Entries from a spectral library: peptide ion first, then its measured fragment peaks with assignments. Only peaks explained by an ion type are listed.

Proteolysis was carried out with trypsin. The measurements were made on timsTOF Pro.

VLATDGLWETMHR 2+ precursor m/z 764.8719
312.17	24 = y2
345.14	13 = internal ATDG
385.24	49 = b4
443.21	15 = y3
500.26	30 = b5
544.27	12 = y4
623.28	47 = y10^2
649.80	21 = y11-H2O^2
658.79	15 = y11^2
670.37	19 = b7
673.30	100 = y5
706.33	19 = y12-H2O^2
715.34	15 = y12^2
756.37	16 = p-NH3^2
859.39	66 = y6
1029.49	24 = y8
1245.54	15 = y10
Probability correct: 0.99